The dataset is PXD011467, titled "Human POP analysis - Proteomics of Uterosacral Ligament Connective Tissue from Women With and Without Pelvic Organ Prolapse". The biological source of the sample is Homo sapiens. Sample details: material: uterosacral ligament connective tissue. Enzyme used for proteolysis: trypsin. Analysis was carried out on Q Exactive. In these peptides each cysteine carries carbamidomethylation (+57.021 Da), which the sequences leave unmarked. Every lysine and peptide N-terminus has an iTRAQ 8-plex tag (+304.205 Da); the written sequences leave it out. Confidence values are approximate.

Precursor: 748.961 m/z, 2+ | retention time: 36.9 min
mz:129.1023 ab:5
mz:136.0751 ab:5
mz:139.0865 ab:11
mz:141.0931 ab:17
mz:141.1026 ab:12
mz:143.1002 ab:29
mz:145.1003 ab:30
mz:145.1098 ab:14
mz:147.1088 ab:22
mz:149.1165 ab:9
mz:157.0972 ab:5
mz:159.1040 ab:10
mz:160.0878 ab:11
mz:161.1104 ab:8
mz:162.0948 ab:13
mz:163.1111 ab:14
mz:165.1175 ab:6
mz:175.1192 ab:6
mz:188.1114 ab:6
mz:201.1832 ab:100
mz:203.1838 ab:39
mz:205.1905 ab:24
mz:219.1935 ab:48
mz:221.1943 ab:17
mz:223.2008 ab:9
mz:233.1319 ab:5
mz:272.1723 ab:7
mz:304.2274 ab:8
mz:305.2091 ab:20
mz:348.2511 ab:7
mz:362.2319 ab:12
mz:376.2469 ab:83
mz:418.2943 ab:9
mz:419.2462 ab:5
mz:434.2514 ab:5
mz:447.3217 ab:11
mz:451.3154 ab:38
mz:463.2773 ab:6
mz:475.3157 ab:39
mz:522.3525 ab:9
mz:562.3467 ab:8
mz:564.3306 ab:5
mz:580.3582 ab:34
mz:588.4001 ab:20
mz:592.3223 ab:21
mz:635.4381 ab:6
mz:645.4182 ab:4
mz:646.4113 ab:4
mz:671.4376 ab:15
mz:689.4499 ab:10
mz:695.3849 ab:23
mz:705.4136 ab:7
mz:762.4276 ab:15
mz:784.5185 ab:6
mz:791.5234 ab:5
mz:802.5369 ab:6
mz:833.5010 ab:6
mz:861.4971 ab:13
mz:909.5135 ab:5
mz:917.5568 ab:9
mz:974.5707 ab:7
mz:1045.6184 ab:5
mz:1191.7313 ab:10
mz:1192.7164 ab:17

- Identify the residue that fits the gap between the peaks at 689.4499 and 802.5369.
  The residue matching the gap of 113.0870 is leucine or isoleucine (L/I), residue mass 113.0841.

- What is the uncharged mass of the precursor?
  Multiplying (m/z − 1.00728) by 2 gives a neutral mass of 1495.907 Da.

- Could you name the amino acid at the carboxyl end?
  That is lysine (K).

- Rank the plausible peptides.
  AVLTIDEK
Assignment confidence: 0.99

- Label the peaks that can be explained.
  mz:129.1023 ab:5 [?]
mz:136.0751 ab:5 [?]
mz:139.0865 ab:11 [?]
mz:141.0931 ab:17 [?]
mz:141.1026 ab:12 [?]
mz:143.1002 ab:29 [?]
mz:145.1003 ab:30 [?]
mz:145.1098 ab:14 [?]
mz:147.1088 ab:22 [?]
mz:149.1165 ab:9 [?]
mz:157.0972 ab:5 [?]
mz:159.1040 ab:10 [?]
mz:160.0878 ab:11 [?]
mz:161.1104 ab:8 [?]
mz:162.0948 ab:13 [?]
mz:163.1111 ab:14 [?]
mz:165.1175 ab:6 [?]
mz:175.1192 ab:6 [?]
mz:188.1114 ab:6 [?]
mz:201.1832 ab:100 [?]
mz:203.1838 ab:39 [?]
mz:205.1905 ab:24 [?]
mz:219.1935 ab:48 [?]
mz:221.1943 ab:17 [?]
mz:223.2008 ab:9 [?]
mz:233.1319 ab:5 [?]
mz:272.1723 ab:7 [?]
mz:304.2274 ab:8 [?]
mz:305.2091 ab:20 [whole tag]
mz:348.2511 ab:7 [a_1]
mz:362.2319 ab:12 [?]
mz:376.2469 ab:83 [b_1]
mz:418.2943 ab:9 [?]
mz:419.2462 ab:5 [?]
mz:434.2514 ab:5 [?]
mz:447.3217 ab:11 [a_2]
mz:451.3154 ab:38 [y_1]
mz:463.2773 ab:6 [?]
mz:475.3157 ab:39 [b_2]
mz:522.3525 ab:9 [?]
mz:562.3467 ab:8 [y_2-H2O]
mz:564.3306 ab:5 [?]
mz:580.3582 ab:34 [y_2]
mz:588.4001 ab:20 [b_3]
mz:592.3223 ab:21 [?]
mz:635.4381 ab:6 [?]
mz:645.4182 ab:4 [?]
mz:646.4113 ab:4 [?]
mz:671.4376 ab:15 [b_4-H2O]
mz:689.4499 ab:10 [b_4]
mz:695.3849 ab:23 [y_3]
mz:705.4136 ab:7 [?]
mz:762.4276 ab:15 [?]
mz:784.5185 ab:6 [b_5-H2O]
mz:791.5234 ab:5 [?]
mz:802.5369 ab:6 [b_5]
mz:833.5010 ab:6 [?]
mz:861.4971 ab:13 [?]
mz:909.5135 ab:5 [y_5]
mz:917.5568 ab:9 [b_6]
mz:974.5707 ab:7 [?]
mz:1045.6184 ab:5 [?]
mz:1191.7313 ab:10 [?]
mz:1192.7164 ab:17 [?]